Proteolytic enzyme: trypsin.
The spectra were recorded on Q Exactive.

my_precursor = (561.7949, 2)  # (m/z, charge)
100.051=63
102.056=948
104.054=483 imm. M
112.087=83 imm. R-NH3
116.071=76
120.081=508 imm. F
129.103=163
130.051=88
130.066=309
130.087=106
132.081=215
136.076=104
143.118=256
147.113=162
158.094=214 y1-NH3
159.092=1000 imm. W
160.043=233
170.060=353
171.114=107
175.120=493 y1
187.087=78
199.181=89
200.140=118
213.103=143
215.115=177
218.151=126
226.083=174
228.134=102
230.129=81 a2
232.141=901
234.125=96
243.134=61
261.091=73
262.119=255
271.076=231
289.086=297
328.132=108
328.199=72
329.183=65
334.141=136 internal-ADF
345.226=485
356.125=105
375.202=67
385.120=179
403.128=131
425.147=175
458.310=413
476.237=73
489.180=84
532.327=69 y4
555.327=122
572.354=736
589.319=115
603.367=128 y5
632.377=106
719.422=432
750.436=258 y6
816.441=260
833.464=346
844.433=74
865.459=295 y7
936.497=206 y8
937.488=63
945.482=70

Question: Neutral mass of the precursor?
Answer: 1121.575 Da = 2 × (m/z − 1.00728).

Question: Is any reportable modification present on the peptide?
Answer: None.

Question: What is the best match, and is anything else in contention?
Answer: WADFAILMR
ID confidence: confident

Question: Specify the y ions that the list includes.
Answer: y1, y4, y5, y6, y7 and y8.

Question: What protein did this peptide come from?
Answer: DNA 3'-5' helicase (FUT82_04030, A0AAE6IS36, Treponema phagedenis), residues 570 to 578; the same sequence is also encoded elsewhere (other genes: 1).

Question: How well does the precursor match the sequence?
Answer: The theoretical value, m/z 561.7919, yields a relative error of +5.4 ppm.

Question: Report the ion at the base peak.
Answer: That peak, m/z 159.092, is imm. W: the immonium ion of tryptophan.